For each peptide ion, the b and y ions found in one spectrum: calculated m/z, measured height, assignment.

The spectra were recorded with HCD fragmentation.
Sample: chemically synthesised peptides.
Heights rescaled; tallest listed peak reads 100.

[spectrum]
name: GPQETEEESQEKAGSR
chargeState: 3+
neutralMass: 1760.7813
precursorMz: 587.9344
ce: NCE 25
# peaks
155.081:18 [b2]  283.140:8 [b3]  412.183:20 [b4]  431.723:21 [y8^2]
496.244:12 [y9^2]  513.230:6 [b5]  560.765:26 [y10^2]  625.286:34 [y11^2]
675.810:81 [y12^2]  722.315:6 [b13^2]  740.332:100 [y13^2]  804.361:62 [y14^2]

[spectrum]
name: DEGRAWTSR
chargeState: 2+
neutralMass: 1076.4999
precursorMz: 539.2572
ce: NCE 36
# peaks
175.119:26 [y1]  245.077:13 [b2]  262.151:6 [y2]  302.098:1 [b3]
363.199:14 [y3]  388.712:2 [y6^2]  417.222:65 [y7^2]  458.199:7 [b4]
481.744:100 [y8^2]  529.237:4 [b5]  549.278:17 [y4]  620.315:33 [y5]
715.316:7 [b6]  903.396:6 [b8]

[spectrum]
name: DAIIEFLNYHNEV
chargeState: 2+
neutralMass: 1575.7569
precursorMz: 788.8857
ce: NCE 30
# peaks
118.086:1 [y1]  187.071:24 [b2]  247.129:1 [y2]  300.155:100 [b3]
361.172:2 [y3]  413.239:19 [b4]  498.231:32 [y4]  518.248:1 [y8^2]
542.282:14 [b5]  582.770:1 [y9^2]  639.312:3 [y10^2]  661.294:12 [y5]
689.350:11 [b6]  695.854:1 [y11^2]  775.337:27 [y6]  802.435:3 [b7]
888.421:20 [y7]  916.477:1 [b8]  1035.489:32 [y8]  1079.541:1 [b9]
1164.532:34 [y9]  1216.600:1 [b10]  1277.616:22 [y10]  1390.700:1 [y11]

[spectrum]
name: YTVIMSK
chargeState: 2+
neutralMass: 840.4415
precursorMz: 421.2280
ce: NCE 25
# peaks
147.113:5 [y1]  234.145:21 [y2]  239.638:1 [y4^2]  265.118:33 [b2]
289.173:2 [y5^2]  339.696:1 [y6^2]  364.187:2 [b3]  365.185:30 [y3]
477.271:1 [b4]  478.269:36 [y4]  577.338:100 [y5]  678.385:62 [y6]
695.343:1 [b6]

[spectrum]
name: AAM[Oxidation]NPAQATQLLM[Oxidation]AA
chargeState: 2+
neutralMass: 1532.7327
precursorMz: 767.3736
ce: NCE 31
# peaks
143.081:3 [b2]  161.092:15 [y2]  290.117:28 [b3]  308.127:100 [y3]
404.160:35 [b4]  421.212:21 [y4]  501.213:12 [b5]  534.296:7 [y5]
572.250:18 [b6]  662.354:4 [y6]  700.308:28 [b7]  763.402:6 [y7]
771.345:29 [b8]  834.439:3 [y8]  872.393:15 [b9]  1000.452:45 [b10]
1113.536:55 [b11]  1130.587:7 [y11]  1226.620:13 [b12]

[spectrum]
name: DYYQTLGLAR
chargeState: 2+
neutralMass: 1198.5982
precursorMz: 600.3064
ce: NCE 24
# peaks
175.119:17 [y1]  246.156:13 [y2]  279.098:54 [b2]  359.240:5 [y3]
416.262:75 [y4]  442.161:24 [b3]  461.261:39 [y8^2]  529.346:37 [y5]
570.219:5 [b4]  630.393:100 [y6]  671.267:8 [b5]  758.452:76 [y7]
921.515:68 [y8]

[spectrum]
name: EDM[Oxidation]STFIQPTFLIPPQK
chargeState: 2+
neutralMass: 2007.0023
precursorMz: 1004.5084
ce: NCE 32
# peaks
147.113:1 [y1]  245.077:1 [b2]  275.171:2 [y2]  372.224:10 [y3]
392.112:4 [b3]  469.277:100 [y4]  580.192:3 [b5]  582.361:4 [y5]
727.260:2 [b6]  840.344:1 [b7]  1040.614:14 [y9]  1168.672:5 [y10]
1281.757:4 [y11]  1428.825:3 [y12]

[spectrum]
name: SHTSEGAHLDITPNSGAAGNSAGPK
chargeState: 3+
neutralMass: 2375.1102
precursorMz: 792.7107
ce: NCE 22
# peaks
147.113:2 [y1]  225.098:28 [b2]  244.166:2 [y2]  301.187:2 [y3]
326.146:7 [b3]  404.173:4 [b8^2]  460.715:5 [b9^2]  518.228:18 [b10^2]
542.221:2 [b5]  564.276:100 [y13^2]  573.299:2 [y6]  574.770:28 [b11^2]
614.799:15 [y14^2]  625.294:73 [b12^2]  630.321:12 [y7]  670.279:3 [b7]
673.820:4 [b13^2]  701.358:15 [y8]  730.842:10 [b14^2]  772.395:8 [y9]
774.358:15 [b15^2]  785.397:4 [y17^2]  802.869:8 [b16^2]  807.338:4 [b8]
829.416:18 [y10]  838.387:14 [b17^2]  853.926:3 [y18^2]  873.906:11 [b18^2]
916.448:12 [y11]  917.956:4 [y20^2]  1025.993:5 [y22^2]  1030.491:7 [y12]
1035.449:4 [b10]  1076.517:19 [y23^2]  1127.544:42 [y13]  1148.533:7 [b11]
1228.592:9 [y14]  1249.581:28 [b12]  1456.703:2 [y16]

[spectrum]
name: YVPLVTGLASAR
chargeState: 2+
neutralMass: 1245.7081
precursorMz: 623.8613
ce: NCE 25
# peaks
175.119:1 [y1]  263.139:6 [b2]  333.188:1 [y3]  360.192:1 [b3]
387.727:1 [y8^2]  404.225:2 [y4]  444.269:1 [y9^2]  473.276:1 [b4]
492.795:100 [y10^2]  517.309:1 [y5]  542.330:1 [y11^2]  572.344:1 [b5]
574.331:5 [y6]  673.392:1 [b6]  675.378:8 [y7]  730.413:1 [b7]
774.447:7 [y8]  843.497:1 [b8]  887.531:1 [y9]  914.535:1 [b9]
984.584:12 [y10]  1083.652:1 [y11]